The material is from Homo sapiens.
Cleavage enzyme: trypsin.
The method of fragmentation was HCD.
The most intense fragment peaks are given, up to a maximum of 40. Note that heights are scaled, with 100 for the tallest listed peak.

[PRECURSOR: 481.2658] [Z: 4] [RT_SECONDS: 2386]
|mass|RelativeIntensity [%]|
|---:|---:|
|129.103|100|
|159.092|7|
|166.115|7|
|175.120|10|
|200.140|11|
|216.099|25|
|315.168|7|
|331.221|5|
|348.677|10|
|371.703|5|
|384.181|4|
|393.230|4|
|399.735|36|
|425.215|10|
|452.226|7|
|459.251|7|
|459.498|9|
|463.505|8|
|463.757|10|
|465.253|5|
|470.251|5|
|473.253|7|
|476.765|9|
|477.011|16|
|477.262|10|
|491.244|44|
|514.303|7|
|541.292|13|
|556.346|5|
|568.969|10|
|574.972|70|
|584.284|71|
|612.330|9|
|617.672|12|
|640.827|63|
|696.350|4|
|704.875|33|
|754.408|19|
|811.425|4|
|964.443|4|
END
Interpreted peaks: y1 175.120, y3 425.215, y5 696.350, y5^2+ 348.677, y8^2+ 491.244, y9^2+ 584.284, y10^2+ 640.827, y11^2+ 704.875, y11^3+ 470.251, y12^2+ 754.408, y13^2+ 811.425, y13^3+ 541.292, y14^3+ 574.972, y15^3+ 617.672, y15^4+ 463.505, b2 200.140, b5 514.303, precursor-H2O^4+ 476.765, precursor-NH3^4+ 477.011, int(TN) 216.099, int(TNV) 315.168, imm. W 159.092, y15^4+ iso1 463.757, precursor-NH3^4+ iso1 477.262
Match: AKTNVKLWGIDRDSYR, confident, 99%
PTMs: none; Calculated monoisotopic mass: 1921.0170 Da; Precursor mass error: +8.9 ppm; Explained intensity: 68%; Order taken from the database: G9-D11, R12-D13, S14-Y15